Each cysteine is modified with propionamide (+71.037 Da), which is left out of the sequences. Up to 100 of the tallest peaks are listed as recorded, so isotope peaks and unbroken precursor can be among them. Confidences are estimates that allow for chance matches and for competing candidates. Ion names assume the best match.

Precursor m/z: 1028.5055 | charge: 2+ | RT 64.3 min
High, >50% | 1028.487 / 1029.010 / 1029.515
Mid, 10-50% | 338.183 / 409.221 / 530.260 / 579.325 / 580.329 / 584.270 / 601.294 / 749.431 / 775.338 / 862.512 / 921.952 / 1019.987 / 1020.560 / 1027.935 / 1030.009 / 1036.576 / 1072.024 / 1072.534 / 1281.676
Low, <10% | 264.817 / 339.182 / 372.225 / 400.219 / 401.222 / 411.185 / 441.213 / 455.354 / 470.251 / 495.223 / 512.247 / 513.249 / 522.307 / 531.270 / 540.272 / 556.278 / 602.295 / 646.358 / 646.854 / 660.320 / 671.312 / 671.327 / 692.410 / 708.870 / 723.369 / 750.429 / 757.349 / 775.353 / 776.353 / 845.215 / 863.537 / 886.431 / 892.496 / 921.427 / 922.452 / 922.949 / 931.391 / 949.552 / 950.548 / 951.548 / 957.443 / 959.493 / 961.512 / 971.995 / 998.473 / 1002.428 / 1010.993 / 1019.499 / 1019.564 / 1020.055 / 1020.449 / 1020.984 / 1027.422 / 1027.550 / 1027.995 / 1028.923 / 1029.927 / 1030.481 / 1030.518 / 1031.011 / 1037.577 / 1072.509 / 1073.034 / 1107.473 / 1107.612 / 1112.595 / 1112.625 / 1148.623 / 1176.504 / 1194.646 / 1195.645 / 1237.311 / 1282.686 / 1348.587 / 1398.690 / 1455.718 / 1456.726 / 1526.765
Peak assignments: 749.43 [y7+], 579.33 [y5+], 409.22 [y3+], 1281.68 [y13+], 1036.58 [y10+], 921.95 [y19++], 530.26 [b6+], 601.29 [b7+], 775.34 [b8+], 338.18 [y2+], 584.27 [b7-NH3+], 580.33 [y5+ iso1], 1019.99 [precursor-NH3++], 862.51 [y8+], 950.55 [y9+ iso1], 949.55 [y9+], 512.25 [b6-H2O+], 522.31 [y4+], 692.41 [y6+], 1526.77 [y15+], 1019.56 [y10-NH3+], 1107.47 [b12+], 750.43 [y7+ iso1], 951.55 [y9+ iso2], 922.45 [y19++ iso1], 602.30 [b7+ iso1], 441.21 [b5-H2O+], 886.43 [y18++], 1194.65 [y12+], 1037.58 [y10+ iso1], 1282.69 [y13+ iso1], 513.25 [b6-H2O+ iso1], 1107.61 [y11+], 931.39 [b10-H2O+], 1176.50 [b13-H2O+], 922.95 [y19++ iso2], 1195.65 [y12+ iso1], 1455.72 [y14+], 1002.43 [b11-H2O+], 1019.50 [precursor-H2O++], 1020.45 [b11+]
Top hit: NVASSAACSSASSLGLGLAYR, 0.99
Molecular formula: C85H142N26O31S; Monoisotopic mass: 2055.0055 Da; Error: -4.4 ppm; Matched intensity: 43%; Specificity: one end was not made by the enzyme; Stretches of unproven order: N1-V2, S4-A6, Y20-R21

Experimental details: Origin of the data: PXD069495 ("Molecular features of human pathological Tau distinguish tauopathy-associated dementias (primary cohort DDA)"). organism=Homo sapiens. Recorded for this sample: material: cerebral cortex; clinical group: chronic traumatic encephalopathy; extract: sarkosyl-insoluble fraction. Enzyme: trypsin. Recorded on timsTOF Pro.